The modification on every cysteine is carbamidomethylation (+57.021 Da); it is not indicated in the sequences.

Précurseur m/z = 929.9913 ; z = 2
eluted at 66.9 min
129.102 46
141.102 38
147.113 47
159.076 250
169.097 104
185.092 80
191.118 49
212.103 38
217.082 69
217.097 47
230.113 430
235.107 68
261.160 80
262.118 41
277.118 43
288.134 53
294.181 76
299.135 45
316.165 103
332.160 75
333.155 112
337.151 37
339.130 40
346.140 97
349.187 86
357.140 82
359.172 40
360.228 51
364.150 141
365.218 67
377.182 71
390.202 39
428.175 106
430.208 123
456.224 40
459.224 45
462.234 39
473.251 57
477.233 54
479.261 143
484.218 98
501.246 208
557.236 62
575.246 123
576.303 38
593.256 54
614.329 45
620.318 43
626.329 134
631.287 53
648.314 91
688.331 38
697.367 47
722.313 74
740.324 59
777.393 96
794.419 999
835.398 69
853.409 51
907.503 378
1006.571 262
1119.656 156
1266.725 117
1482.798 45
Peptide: TGAFSEFLVIPAFNAFK
Est. probability: 99%
Modified residues: none
Calculated monoisotopic mass: 1857.9665 Da
Bonds covered: 14 of 16
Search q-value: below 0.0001
Protein match: L-threonine 3-dehydrogenase (tdh, B6ESA4)
Position in protein: 120-136
Organism: Aliivibrio salmonicida
Measured neutral mass: 1857.968 Da
Stretches of unproven order: T1-G2, S5-E6
Matched peaks:
  129.102 y1-H2O
  141.102 internal PA-CO
  147.113 y1
  159.076 b2
  169.097 internal PA
  212.103 b3-H2O
  217.082 internal SE
  217.097 internal FS-H2O
  230.113 b3
  235.107 internal FS
  261.160 internal FL
  262.118 internal FN
  277.118 internal EF
  294.181 y2
  316.165 internal PAF
  333.155 internal AFN
  346.140 internal FSE-H2O
  349.187 a4
  359.172 b4-H2O
  360.228 internal FLV
  364.150 internal FSE
  365.218 y3
  377.182 b4
  390.202 internal EFL
  430.208 internal PAFN
  462.234 y4-NH3
  477.233 internal SEFL
  479.261 y4
  501.246 internal PAFNA
  575.246 b6-H2O
  593.256 b6
  626.329 y5
  648.314 internal PAFNAF
  697.367 y6
  722.313 b7-H2O
  740.324 b7
  777.393 y7-NH3
  794.419 y7
  835.398 b8-H2O
  853.409 b8
  907.503 y8
  1006.571 y9
  1119.656 y10
  1266.725 y11
  1482.798 y13

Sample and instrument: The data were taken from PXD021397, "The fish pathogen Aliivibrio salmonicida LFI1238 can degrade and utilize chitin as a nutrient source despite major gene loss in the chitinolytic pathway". The analysed material came from Aliivibrio salmonicida LFI1238. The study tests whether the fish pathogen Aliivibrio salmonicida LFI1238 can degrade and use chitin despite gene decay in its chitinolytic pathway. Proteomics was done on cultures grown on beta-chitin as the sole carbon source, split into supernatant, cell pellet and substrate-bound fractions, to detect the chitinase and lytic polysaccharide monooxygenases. Sample details: strain: LFI1238; medium: minimal medium with 1% beta-chitin as sole carbon source; time: mid-exponential phase. Digestion was done with trypsin. Setup: Q Exactive, HCD.